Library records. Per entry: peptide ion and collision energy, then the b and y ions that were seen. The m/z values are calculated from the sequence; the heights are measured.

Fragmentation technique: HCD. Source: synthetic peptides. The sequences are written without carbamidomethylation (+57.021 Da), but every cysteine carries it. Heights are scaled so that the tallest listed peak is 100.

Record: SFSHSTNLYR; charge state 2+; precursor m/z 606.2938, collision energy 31
mass=175.1190;height=29 "y1" | mass=235.1077;height=12 "b2"
mass=445.7276;height=75 "y7++" | mass=489.2436;height=55 "y8++"
mass=562.7778;height=9 "y9++" | mass=666.3569;height=27 "y5"
mass=753.3890;height=100 "y6" | mass=874.4053;height=7 "b8"
mass=890.4479;height=28 "y7" | mass=977.4799;height=50 "y8"

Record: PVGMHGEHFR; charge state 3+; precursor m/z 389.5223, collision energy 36
mass=175.1190;height=100 "y1" | mass=197.1284;height=13 "b2"
mass=230.1268;height=8 "y3++" | mass=254.1499;height=17 "b3"
mass=322.1874;height=17 "y2" | mass=391.6883;height=47 "y6++"
mass=459.2463;height=34 "y3" | mass=485.7192;height=5 "y8++"
mass=588.2889;height=16 "y4" | mass=645.3104;height=99 "y5"
mass=782.3693;height=28 "y6"

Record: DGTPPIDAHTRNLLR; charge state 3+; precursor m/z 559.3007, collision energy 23
mass=173.0557;height=4 "b2" | mass=175.1190;height=1 "y1"
mass=274.1034;height=24 "b3" | mass=288.2030;height=1 "y2"
mass=371.1561;height=1 "b4" | mass=386.7430;height=1 "y6++"
mass=455.2725;height=1 "y7++" | mass=490.7910;height=5 "y8++"
mass=548.3045;height=2 "y9++" | mass=604.8466;height=1 "y10++"
mass=653.3729;height=26 "y11++" | mass=701.8993;height=100 "y12++"
mass=752.4232;height=1 "y13++"

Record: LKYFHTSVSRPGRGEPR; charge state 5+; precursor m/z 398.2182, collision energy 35
mass=175.1190;height=29 "y1" | mass=242.1863;height=3 "b2"
mass=256.8086;height=1 "y7+++" | mass=272.1717;height=100 "y2"
mass=326.1799;height=1 "b8+++" | mass=336.1828;height=2 "y6++"
mass=337.8529;height=2 "y9+++" | mass=355.1906;height=12 "b9+++"
mass=370.8757;height=3 "y10+++" | mass=384.7092;height=14 "y7++"
mass=399.8864;height=15 "y11+++" | mass=405.2496;height=1 "b3"
mass=433.5690;height=49 "y12+++" | mass=439.2320;height=2 "b7++"
mass=458.2358;height=7 "y4" | mass=458.5823;height=1 "b12+++"
mass=462.7597;height=1 "y8++" | mass=479.2553;height=46 "y13+++"
mass=506.2758;height=5 "y9++" | mass=528.2781;height=31 "y14+++"
mass=555.8100;height=5 "y10++" | mass=582.6325;height=14 "y15+++"
mass=599.3260;height=16 "y11++" | mass=649.8499;height=28 "y12++"
mass=718.3793;height=6 "y13++" | mass=768.4111;height=2 "y7"

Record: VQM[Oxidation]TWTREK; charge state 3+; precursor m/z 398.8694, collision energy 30
mass=147.1128;height=22 "y1" | mass=228.1343;height=23 "b2"
mass=267.1557;height=3 "y4++" | mass=276.1554;height=6 "y2"
mass=360.1954;height=21 "y5++" | mass=410.7192;height=25 "y6++"
mass=432.2565;height=25 "y3" | mass=484.2369;height=48 "y7++"
mass=533.3042;height=100 "y4" | mass=548.2662;height=25 "y8++"
mass=719.3835;height=81 "y5" | mass=820.4312;height=65 "y6"
mass=967.4666;height=5 "y7"

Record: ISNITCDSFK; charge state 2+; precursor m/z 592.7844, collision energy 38
mass=147.1128;height=63 "y1" | mass=201.1234;height=29 "b2"
mass=294.1812;height=21 "y2" | mass=315.1663;height=22 "b3"
mass=381.2133;height=35 "y3" | mass=496.2402;height=27 "y4"
mass=656.2708;height=42 "y5" | mass=757.3185;height=100 "y6"
mass=870.4026;height=25 "y7" | mass=984.4455;height=22 "y8"
mass=1071.4775;height=42 "y9"

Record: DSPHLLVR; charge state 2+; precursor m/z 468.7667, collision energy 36
mass=175.1190;height=30 "y1" | mass=203.0663;height=4 "b2"
mass=274.1874;height=9 "y2" | mass=300.1190;height=1 "b3"
mass=319.2108;height=90 "y5++" | mass=367.7372;height=32 "y6++"
mass=387.2714;height=39 "y3" | mass=411.2532;height=2 "y7++"
mass=437.1779;height=7 "b4" | mass=500.3555;height=100 "y4"
mass=550.2620;height=3 "b5" | mass=637.4144;height=55 "y5"
mass=663.3461;height=1 "b6" | mass=734.4672;height=25 "y6"
mass=821.4992;height=1 "y7"

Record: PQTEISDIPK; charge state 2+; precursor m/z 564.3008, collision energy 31
mass=147.1128;height=22 "y1" | mass=226.1186;height=100 "b2"
mass=244.1656;height=90 "y2" | mass=327.1663;height=14 "b3"
mass=357.2496;height=15 "y3" | mass=456.2089;height=11 "b4"
mass=472.2766;height=5 "y4" | mass=515.7744;height=3 "y9++"
mass=559.3086;height=17 "y5" | mass=569.2930;height=9 "b5"
mass=672.3926;height=10 "y6" | mass=771.3519;height=21 "b7"
mass=801.4352;height=13 "y7" | mass=884.4360;height=9 "b8"
mass=902.4829;height=47 "y8" | mass=1030.5415;height=13 "y9"

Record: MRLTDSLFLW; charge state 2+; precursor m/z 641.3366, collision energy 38
mass=205.0972;height=70 "y1" | mass=288.1489;height=5 "b2"
mass=318.1812;height=26 "y2" | mass=401.2329;height=2 "b3"
mass=502.2806;height=3 "b4" | mass=617.3076;height=44 "b5"
mass=704.3396;height=34 "b6" | mass=817.4236;height=81 "b7"
mass=964.4921;height=100 "b8" | mass=1077.5762;height=18 "b9"

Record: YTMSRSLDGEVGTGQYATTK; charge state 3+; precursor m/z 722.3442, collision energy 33
mass=147.1128;height=18 "y1" | mass=248.1605;height=15 "y2"
mass=265.1183;height=21 "b2" | mass=349.2082;height=25 "y3"
mass=420.2453;height=21 "y4" | mass=570.7531;height=6 "b10++"
mass=583.3086;height=29 "y5" | mass=711.3672;height=11 "y6"
mass=768.3887;height=40 "y7" | mass=839.4080;height=9 "b7"
mass=869.4363;height=30 "y8" | mass=885.4368;height=4 "y17++"
mass=926.4578;height=92 "y9" | mass=950.9571;height=20 "y18++"
mass=954.4349;height=36 "b8" | mass=1001.4810;height=12 "y19++"
mass=1011.4564;height=24 "b9" | mass=1025.5262;height=11 "y10"
mass=1140.4990;height=100 "b10" | mass=1211.5902;height=9 "y12"
mass=1239.5674;height=4 "b11" | mass=1296.5889;height=4 "b12"

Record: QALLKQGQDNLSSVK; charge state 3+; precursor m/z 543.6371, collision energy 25
mass=147.1128;height=11 "y1" | mass=200.1030;height=12 "b2"
mass=246.1812;height=5 "y2" | mass=313.1870;height=4 "b3"
mass=333.2133;height=9 "y3" | mass=370.2267;height=7 "b7++"
mass=420.2453;height=20 "y4" | mass=474.2433;height=4 "y9++"
mass=533.3293;height=13 "y5" | mass=602.3200;height=100 "y11++"
mass=647.3723;height=20 "y6" | mass=658.8621;height=64 "y12++"
mass=715.4041;height=77 "y13++" | mass=750.9227;height=19 "y14++"
mass=762.3992;height=26 "y7" | mass=947.4792;height=10 "y9"